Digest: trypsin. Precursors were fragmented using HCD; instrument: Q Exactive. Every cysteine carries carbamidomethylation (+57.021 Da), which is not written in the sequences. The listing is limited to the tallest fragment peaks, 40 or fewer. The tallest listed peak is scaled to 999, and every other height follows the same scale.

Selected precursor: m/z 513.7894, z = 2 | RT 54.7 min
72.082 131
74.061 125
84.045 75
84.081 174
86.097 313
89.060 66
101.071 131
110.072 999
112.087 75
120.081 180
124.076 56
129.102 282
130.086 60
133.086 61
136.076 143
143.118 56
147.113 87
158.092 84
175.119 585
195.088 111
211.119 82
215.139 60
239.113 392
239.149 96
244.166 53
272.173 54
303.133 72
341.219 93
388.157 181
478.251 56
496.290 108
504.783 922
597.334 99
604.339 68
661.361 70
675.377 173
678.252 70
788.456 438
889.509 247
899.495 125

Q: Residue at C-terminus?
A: Arginine (R).

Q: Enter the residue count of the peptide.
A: The peptide is 10 residues long.

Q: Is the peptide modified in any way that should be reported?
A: No.

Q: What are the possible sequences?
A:
1. HTLATSAGIR 0.99

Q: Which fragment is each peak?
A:
175.119,y1
604.339,y6
675.377,y7
788.456,y8
889.509,y9
239.113,b2
158.092,y1-NH3
211.119,a2
504.783,parent-H2O++
215.139,int(TL)
74.061,imm. T
86.097,imm. L/I
110.072,imm. H
112.087,imm. R-NH3

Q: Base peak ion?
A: The identity of the m/z 110.072 peak is imm. H: the immonium ion of histidine.

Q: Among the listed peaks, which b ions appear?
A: b2.

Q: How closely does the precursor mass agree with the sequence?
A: The m/z should be 513.7882 in theory, so the error is +2.4 ppm.